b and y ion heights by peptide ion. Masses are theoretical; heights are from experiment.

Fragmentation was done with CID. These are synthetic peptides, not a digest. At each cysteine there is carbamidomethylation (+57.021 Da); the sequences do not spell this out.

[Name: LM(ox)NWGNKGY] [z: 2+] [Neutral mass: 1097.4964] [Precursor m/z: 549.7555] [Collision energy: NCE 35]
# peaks
182.081 [322] (y1)
239.103 [158] (y2)
241.124 [34] (y4(2+))
261.127 [170] (b2)
362.674 [14] (y6(2+))
367.198 [219] (y3)
375.170 [86] (b3)
430.708 [92] (b7(2+))
459.219 [1000] (b8(2+))
481.241 [93] (y4)
493.213 [201] (y8(2+))
538.262 [427] (y5)
561.249 [138] (b4)
618.270 [35] (b5)
724.341 [146] (y6)
732.313 [93] (b6)
838.384 [542] (y7)
860.408 [141] (b7)
917.430 [396] (b8)
985.420 [46] (y8)
//

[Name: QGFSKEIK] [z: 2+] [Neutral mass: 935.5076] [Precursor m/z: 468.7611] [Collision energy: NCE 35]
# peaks
147.113 [76] (y1)
186.087 [48] (b2)
260.197 [1000] (y2)
333.156 [42] (b3)
339.166 [12] (b6(2+))
376.221 [247] (y6(2+))
389.239 [55] (y3)
395.708 [16] (b7(2+))
404.732 [50] (y7(2+))
420.188 [633] (b4)
517.334 [16] (y4)
548.283 [27] (b5)
604.366 [70] (y5)
677.325 [476] (b6)
751.435 [246] (y6)
790.409 [153] (b7)
808.456 [49] (y7)
//

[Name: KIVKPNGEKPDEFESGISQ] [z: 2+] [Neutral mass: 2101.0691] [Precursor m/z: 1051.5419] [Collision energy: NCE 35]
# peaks
341.255 [52] (b3)
347.193 [5] (y3)
404.214 [12] (y4)
469.350 [99] (b4)
491.246 [34] (y5)
497.806 [4] (b9(2+))
566.402 [16] (b5)
620.289 [17] (y6)
668.367 [32] (b12(2+))
680.445 [29] (b6)
683.312 [3] (y12(2+))
737.467 [32] (b7)
741.901 [28] (b13(2+))
767.357 [36] (y7)
768.844 [1] (y14(2+))
806.422 [58] (b14(2+))
817.371 [41] (y15(2+))
849.938 [87] (b15(2+))
866.509 [162] (b8)
878.449 [184] (b16(2+))
881.418 [88] (y16(2+))
896.400 [68] (y8)
930.952 [124] (y17(2+))
934.991 [1000] (b17(2+))
978.507 [765] (b18(2+))
987.494 [274] (y18(2+))
994.604 [374] (b9)
1011.427 [28] (y9)
1091.657 [17] (b10)
1108.479 [212] (y10)
1206.684 [281] (b11)
1236.574 [118] (y11)
1335.727 [98] (b12)
1365.617 [22] (y12)
1422.638 [42] (y13)
1482.795 [93] (b13)
1536.681 [17] (y14)
1611.838 [135] (b14)
1633.734 [354] (y15)
1698.870 [22] (b15)
1755.891 [8] (b16)
1761.829 [58] (y16)
1860.897 [6] (y17)
1868.975 [16] (b17)
1956.007 [4] (b18)
1973.981 [3] (y18)
//

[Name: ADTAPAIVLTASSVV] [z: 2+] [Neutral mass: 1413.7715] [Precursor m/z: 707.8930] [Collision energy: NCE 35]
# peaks
217.155 [8] (y2)
288.119 [12] (b3)
304.187 [10] (y3)
359.156 [44] (b4)
391.219 [32] (y4)
456.209 [9] (b5)
462.256 [30] (y5)
527.246 [32] (b6)
563.304 [104] (y6)
640.330 [1000] (b7)
676.388 [562] (y7)
739.398 [387] (b8)
775.456 [606] (y8)
852.483 [87] (b9)
888.540 [23] (y9)
953.530 [42] (b10)
959.577 [3] (y10)
1024.567 [24] (b11)
1056.630 [186] (y11)
1111.599 [20] (b12)
1127.667 [17] (y12)
1198.631 [49] (b13)
1228.715 [1] (y13)
1297.700 [15] (b14)
//

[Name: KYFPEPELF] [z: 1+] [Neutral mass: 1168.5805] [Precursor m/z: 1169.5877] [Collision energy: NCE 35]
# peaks
408.213 [10] (y3)
439.234 [58] (b3)
505.266 [731] (y4)
536.287 [25] (b4)
634.308 [14] (y5)
665.329 [664] (b5)
731.361 [1000] (y6)
762.382 [24] (b6)
878.429 [572] (y7)
891.425 [313] (b7)
1004.509 [845] (b8)
1041.493 [109] (y8)
//

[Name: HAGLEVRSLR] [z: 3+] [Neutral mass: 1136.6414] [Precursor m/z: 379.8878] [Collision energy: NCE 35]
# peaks
175.119 [32] (y1)
188.121 [2] (y3(2+))
190.108 [1] (b4(2+))
209.103 [85] (b2)
266.125 [18] (b3)
266.172 [18] (y4(2+))
288.203 [6] (y2)
304.164 [8] (b6(2+))
315.706 [1000] (y5(2+))
375.235 [9] (y3)
382.214 [2] (b7(2+))
425.730 [13] (b8(2+))
436.769 [15] (y7(2+))
465.280 [286] (y8(2+))
482.272 [25] (b9(2+))
500.799 [359] (y9(2+))
508.251 [223] (b5)
531.336 [17] (y4)
607.320 [2] (b6)
630.405 [4] (y5)
759.447 [1] (y6)
763.421 [1] (b7)
850.453 [1] (b8)
929.553 [1] (y8)
//

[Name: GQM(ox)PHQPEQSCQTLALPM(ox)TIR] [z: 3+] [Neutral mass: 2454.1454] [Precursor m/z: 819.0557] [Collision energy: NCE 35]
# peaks
268.647 [2] (y4(2+))
284.121 [9] (b5(2+))
288.203 [10] (y2)
317.173 [17] (y5(2+))
333.123 [17] (b3)
348.150 [2] (b6(2+))
373.715 [14] (y6(2+))
389.251 [22] (y3)
409.234 [2] (y7(2+))
430.175 [4] (b4)
461.198 [9] (b8(2+))
516.299 [7] (y9(2+))
525.227 [7] (b9(2+))
536.286 [19] (y4)
567.234 [37] (b5)
568.743 [13] (b10(2+))
580.329 [17] (y10(2+))
633.339 [1000] (y5)
648.758 [58] (b11(2+))
660.344 [21] (y11(2+))
695.293 [116] (b6)
703.860 [48] (y12(2+))
712.788 [252] (b12(2+))
746.423 [570] (y6)
763.312 [243] (b13(2+))
767.889 [25] (y13(2+))
792.346 [34] (b7)
855.372 [229] (b15(2+))
880.937 [130] (y15(2+))
911.914 [919] (b16(2+))
921.388 [55] (b8)
930.544 [274] (y8)
944.966 [30] (y16(2+))
960.441 [13] (b17(2+))
1013.496 [15] (y17(2+))
1031.592 [182] (y9)
1049.447 [69] (b9)
1062.022 [92] (y18(2+))
1084.482 [21] (b19(2+))
1135.540 [25] (y19(2+))
1136.479 [61] (b10)
1141.024 [54] (b20(2+))
1159.650 [65] (y10)
1199.569 [9] (y20(2+))
1296.510 [22] (b11)
1319.681 [10] (y11)
1406.713 [8] (y12)
1424.568 [15] (b12)
1525.616 [3] (b13)
1534.772 [2] (y13)
1663.814 [1] (y14)
1709.737 [3] (b15)
1822.821 [5] (b16)
//

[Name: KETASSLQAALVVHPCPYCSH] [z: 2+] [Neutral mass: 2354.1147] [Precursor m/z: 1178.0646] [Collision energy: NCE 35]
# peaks
359.193 [1] (b3)
403.139 [23] (y3)
430.230 [12] (b4)
517.262 [18] (b5)
566.203 [17] (y4)
600.335 [6] (b12(2+))
604.294 [14] (b6)
628.271 [10] (y10(2+))
663.255 [293] (y5)
684.813 [9] (y11(2+))
717.378 [46] (b7)
718.399 [11] (b14(2+))
720.332 [3] (y12(2+))
755.850 [5] (y13(2+))
766.925 [3] (b15(2+))
823.286 [108] (y6)
845.436 [84] (b8)
846.941 [22] (b16(2+))
876.421 [8] (y15(2+))
895.467 [5] (b17(2+))
916.473 [102] (b9)
920.339 [1000] (y7)
963.453 [36] (y17(2+))
976.999 [23] (b18(2+))
987.511 [130] (b10)
998.972 [57] (y18(2+))
1049.496 [170] (y19(2+))
1057.398 [662] (y8)
1100.530 [471] (b20(2+))
1100.595 [471] (b11)
1114.017 [172] (y20(2+))
1156.466 [321] (y9)
1199.663 [243] (b12)
1255.535 [402] (y10)
1298.731 [545] (b13)
1368.619 [263] (y11)
1435.790 [785] (b14)
1439.656 [209] (y12)
1510.693 [215] (y13)
1532.843 [16] (b15)
1638.752 [71] (y14)
1692.874 [63] (b16)
1751.836 [53] (y15)
1789.927 [5] (b17)
1838.868 [49] (y16)
1925.900 [42] (y17)
1952.990 [28] (b18)
1996.937 [10] (y18)
//

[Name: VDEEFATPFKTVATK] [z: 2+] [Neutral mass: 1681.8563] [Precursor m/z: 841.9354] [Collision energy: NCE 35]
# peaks
248.160 [64] (y2)
319.198 [141] (y3)
344.145 [27] (b3)
397.742 [17] (y7(2+))
418.266 [74] (y4)
446.269 [96] (y8(2+))
473.188 [72] (b4)
496.792 [52] (y9(2+))
519.314 [188] (y5)
532.311 [54] (y10(2+))
605.845 [188] (y11(2+))
620.256 [69] (b5)
633.306 [33] (b11(2+))
647.409 [201] (y6)
670.366 [228] (y12(2+))
682.840 [120] (b12(2+))
691.293 [590] (b6)
718.359 [99] (b13(2+))
734.888 [873] (y13(2+))
768.883 [443] (b14(2+))
792.341 [327] (b7)
792.401 [327] (y14(2+))
794.477 [161] (y7)
889.394 [43] (b8)
891.530 [1000] (y8)
992.578 [562] (y9)
1036.462 [129] (b9)
1063.615 [426] (y10)
1164.557 [400] (b10)
1210.683 [215] (y11)
1265.605 [62] (b11)
1339.726 [40] (y12)
1364.673 [212] (b12)
1435.710 [149] (b13)
1468.768 [24] (y13)
1536.758 [112] (b14)
//

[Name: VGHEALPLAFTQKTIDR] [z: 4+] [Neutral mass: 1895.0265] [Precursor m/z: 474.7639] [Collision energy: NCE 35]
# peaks
157.097 [1] (b2)
175.119 [4] (y1)
202.119 [1] (y3(2+))
211.462 [3] (y5(3+))
212.103 [1] (b4(2+))
247.622 [1] (b5(2+))
252.642 [2] (y4(2+))
287.831 [1] (y7(3+))
290.146 [121] (y2)
294.156 [2] (b3)
304.164 [51] (b6(2+))
316.690 [2] (y5(2+))
336.854 [11] (y8(3+))
352.690 [73] (b7(2+))
360.533 [11] (y9(3+))
380.719 [3] (y6(2+))
398.228 [1] (y10(3+))
403.230 [4] (y3)
409.232 [56] (b8(2+))
423.199 [4] (b4)
430.579 [1000] (y11(3+))
444.751 [58] (b9(2+))
464.926 [2] (b13(3+))
468.273 [1] (y12(3+))
494.236 [16] (b5)
498.609 [3] (b14(3+))
504.777 [93] (y8(2+))
518.285 [8] (b10(2+))
534.966 [1] (y14(3+))
536.303 [1] (b15(3+))
540.296 [198] (y9(2+))
568.809 [2] (b11(2+))
574.646 [2] (b16(3+))
580.653 [3] (y15(3+))
596.838 [85] (y10(2+))
599.660 [12] (y16(3+))
607.320 [223] (b6)
632.373 [1] (y5)
632.838 [4] (b12(2+))
645.364 [266] (y11(2+))
696.885 [2] (b13(2+))
701.906 [2] (y12(2+))
704.373 [4] (b7)
737.425 [1] (y13(2+))
747.409 [2] (b14(2+))
760.431 [1] (y6)
817.457 [7] (b8)
861.465 [1] (b16(2+))
861.479 [1] (y7)
870.476 [1] (y15(2+))
888.494 [4] (b9)
1008.547 [1] (y8)
1035.562 [1] (b10)
1079.584 [1] (y9)
1136.610 [1] (b11)
1264.668 [1] (b12)
//

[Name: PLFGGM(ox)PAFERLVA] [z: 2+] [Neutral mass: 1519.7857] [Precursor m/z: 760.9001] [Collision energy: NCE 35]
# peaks
302.207 [6] (y3)
358.213 [71] (b3)
403.232 [3] (y7(2+))
415.234 [25] (b4)
451.758 [8] (y8(2+))
458.309 [89] (y4)
472.255 [41] (b5)
525.276 [12] (y9(2+))
553.787 [6] (y10(2+))
582.298 [5] (y11(2+))
587.351 [119] (y5)
610.300 [168] (b11(2+))
619.291 [234] (b6)
655.832 [174] (y12(2+))
666.842 [856] (b12(2+))
712.374 [29] (y13(2+))
716.344 [1000] (b7)
716.376 [1000] (b13(2+))
734.420 [110] (y6)
787.381 [52] (b8)
805.457 [33] (y7)
902.509 [984] (y8)
934.449 [66] (b9)
1049.545 [61] (y9)
1063.492 [56] (b10)
1106.566 [92] (y10)
1163.588 [261] (y11)
1219.593 [14] (b11)
1310.656 [216] (y12)
1332.677 [17] (b12)
1423.740 [7] (y13)
1431.745 [1] (b13)
//

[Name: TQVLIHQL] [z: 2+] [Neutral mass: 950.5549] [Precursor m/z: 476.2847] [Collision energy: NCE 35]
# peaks
132.102 [1] (y1)
230.114 [583] (b2)
260.160 [29] (y2)
312.197 [12] (y5(2+))
329.182 [283] (b3)
346.708 [4] (b6(2+))
361.732 [9] (y6(2+))
397.219 [298] (y3)
410.737 [93] (b7(2+))
425.761 [25] (y7(2+))
442.266 [140] (b4)
510.303 [249] (y4)
555.350 [123] (b5)
623.388 [510] (y5)
692.409 [40] (b6)
722.456 [1000] (y6)
820.468 [13] (b7)
850.515 [2] (y7)
//

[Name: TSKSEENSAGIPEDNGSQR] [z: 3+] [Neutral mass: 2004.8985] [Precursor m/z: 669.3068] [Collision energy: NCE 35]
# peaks
224.119 [1] (y4(2+))
267.132 [1] (b5(2+))
303.178 [3] (y2)
317.182 [18] (b3)
388.675 [1] (b7(2+))
390.210 [6] (y3)
403.175 [1] (y7(2+))
404.214 [2] (b4)
432.191 [7] (b8(2+))
447.231 [10] (y4)
451.702 [727] (y8(2+))
467.709 [16] (b9(2+))
496.220 [65] (b10(2+))
508.244 [38] (y9(2+))
533.257 [9] (b5)
552.762 [627] (b11(2+))
561.274 [29] (y5)
572.273 [19] (y11(2+))
601.288 [16] (b12(2+))
615.789 [22] (y12(2+))
662.299 [11] (b6)
676.301 [29] (y6)
723.323 [15] (b14(2+))
737.332 [4] (y14(2+))
776.342 [16] (b7)
805.344 [23] (y7)
808.855 [1] (b16(2+))
845.369 [5] (y16(2+))
852.371 [7] (b17(2+))
863.374 [10] (b8)
902.396 [1000] (y8)
916.401 [15] (b18(2+))
934.411 [25] (b9)
991.433 [146] (b10)
1015.480 [3] (y9)
1072.502 [16] (y10)
1104.517 [341] (b11)
1143.539 [1] (y11)
//

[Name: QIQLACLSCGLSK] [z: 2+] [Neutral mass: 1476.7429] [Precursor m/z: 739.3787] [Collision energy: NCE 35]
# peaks
234.145 [133] (y2)
242.150 [128] (b2)
326.160 [21] (y6(2+))
347.229 [71] (y3)
370.208 [125] (b3)
404.250 [130] (y4)
483.293 [141] (b4)
498.236 [62] (y9(2+))
554.330 [363] (b5)
564.281 [397] (y5)
618.807 [157] (y11(2+))
651.313 [521] (y6)
675.349 [194] (y12(2+))
714.360 [140] (b6)
764.397 [292] (y7)
827.444 [209] (b7)
914.476 [230] (b8)
924.428 [1000] (y8)
995.465 [663] (y9)
1074.507 [56] (b9)
1108.549 [255] (y10)
1131.529 [79] (b10)
1236.608 [301] (y11)
1244.613 [248] (b11)
1331.645 [164] (b12)
1349.692 [40] (y12)
//